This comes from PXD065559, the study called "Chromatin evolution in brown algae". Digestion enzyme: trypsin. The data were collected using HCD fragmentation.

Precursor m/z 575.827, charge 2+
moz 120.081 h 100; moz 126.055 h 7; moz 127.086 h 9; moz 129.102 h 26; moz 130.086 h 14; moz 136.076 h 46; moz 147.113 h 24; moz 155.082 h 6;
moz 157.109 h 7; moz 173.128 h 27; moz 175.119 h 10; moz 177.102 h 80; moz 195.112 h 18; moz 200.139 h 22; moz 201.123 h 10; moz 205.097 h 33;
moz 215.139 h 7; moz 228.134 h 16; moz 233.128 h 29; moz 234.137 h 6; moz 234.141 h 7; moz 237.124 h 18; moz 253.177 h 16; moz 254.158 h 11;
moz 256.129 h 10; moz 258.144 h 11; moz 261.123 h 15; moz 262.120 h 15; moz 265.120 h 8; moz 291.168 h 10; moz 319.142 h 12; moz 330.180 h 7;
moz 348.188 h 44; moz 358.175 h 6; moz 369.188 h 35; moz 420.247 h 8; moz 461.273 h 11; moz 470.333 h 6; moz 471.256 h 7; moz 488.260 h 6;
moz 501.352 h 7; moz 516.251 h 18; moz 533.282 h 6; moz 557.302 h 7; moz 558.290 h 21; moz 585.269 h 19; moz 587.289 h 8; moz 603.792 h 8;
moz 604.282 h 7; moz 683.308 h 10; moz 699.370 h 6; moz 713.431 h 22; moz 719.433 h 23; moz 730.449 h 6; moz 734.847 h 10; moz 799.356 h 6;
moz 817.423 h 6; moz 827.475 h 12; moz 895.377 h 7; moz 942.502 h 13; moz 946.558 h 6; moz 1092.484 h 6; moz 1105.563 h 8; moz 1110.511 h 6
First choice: GFNISIVTTAK - confident
Modifications: none
Formula: C52H87N13O16
Intensity explained: 35%
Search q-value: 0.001
Fragment ions:
imm. F: 120.081
y1-H2O: 129.102
y1-NH3: 130.086
y1: 147.113
a2: 177.102
y2-H2O: 200.139
y2-NH3: 201.123
b2: 205.097
b3: 319.142
y4: 420.247
y7: 719.433
y9: 946.558